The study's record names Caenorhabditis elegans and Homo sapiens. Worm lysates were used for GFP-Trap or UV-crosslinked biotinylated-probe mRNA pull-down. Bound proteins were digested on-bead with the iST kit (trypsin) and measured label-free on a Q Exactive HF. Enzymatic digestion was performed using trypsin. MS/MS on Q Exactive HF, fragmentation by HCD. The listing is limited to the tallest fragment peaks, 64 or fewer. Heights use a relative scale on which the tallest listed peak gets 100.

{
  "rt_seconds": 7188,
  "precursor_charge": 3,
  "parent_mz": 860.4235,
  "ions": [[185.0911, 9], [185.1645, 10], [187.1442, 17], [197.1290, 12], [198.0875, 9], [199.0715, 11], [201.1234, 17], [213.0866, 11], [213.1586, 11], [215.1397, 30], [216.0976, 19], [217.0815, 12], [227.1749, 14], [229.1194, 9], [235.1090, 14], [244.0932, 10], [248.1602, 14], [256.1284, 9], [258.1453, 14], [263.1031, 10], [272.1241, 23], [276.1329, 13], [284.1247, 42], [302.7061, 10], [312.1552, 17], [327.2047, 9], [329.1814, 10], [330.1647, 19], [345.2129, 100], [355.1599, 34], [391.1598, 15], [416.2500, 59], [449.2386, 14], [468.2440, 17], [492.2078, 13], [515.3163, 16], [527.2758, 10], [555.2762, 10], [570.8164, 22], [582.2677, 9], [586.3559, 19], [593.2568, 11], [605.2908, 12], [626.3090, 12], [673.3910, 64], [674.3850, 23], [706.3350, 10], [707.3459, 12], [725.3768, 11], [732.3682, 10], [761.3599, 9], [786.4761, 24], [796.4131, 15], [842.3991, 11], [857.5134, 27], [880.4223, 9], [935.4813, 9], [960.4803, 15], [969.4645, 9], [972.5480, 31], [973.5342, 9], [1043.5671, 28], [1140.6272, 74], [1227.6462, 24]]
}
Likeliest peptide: LTDFQTSTNSEQSPADAISAVAPTK (99%)
Modifications: none; Formula: C109H175N29O43; Theoretical neutral mass: 2578.2399 Da; Intensity explained: 76%; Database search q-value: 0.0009; Protein's organism: Caenorhabditis elegans; Measured neutral mass: 2578.249 Da
Matched peaks:
- 185.0911: int. SP
- 187.1442: a2
- 197.1290: b2-H2O
- 198.0875: int. TN-H2O
- 199.0715: int. TD-H2O
- 201.1234: int. IS
- 215.1397: b2
- 216.0976: int. TN
- 217.0815: int. TD
- 235.1090: int. DF-CO
- 248.1602: y2
- 256.1284: int. SPA
- 258.1453: int. SAV
- 263.1031: int. DF
- 276.1329: int. FQ
- 284.1247: int. PAD
- 312.1552: b3-H2O
- 327.2047: y3-H2O
- 329.1814: int. SAVA
- 330.1647: b3
- 345.2129: y3
- 355.1599: int. PADA
- 391.1598: int. DFQ
- 416.2500: y4
- 468.2440: int. PADAI
- 492.2078: int. TDFQ
- 515.3163: y5
- 555.2762: int. PADAIS
- 570.8164: y12++
- 586.3559: y6
- 605.2908: b5
- 673.3910: y7
- 706.3350: b6
- 786.4761: y8
- 857.5134: y9
- 972.5480: y10
- 1043.5671: y11
- 1140.6272: y12
- 1227.6462: y13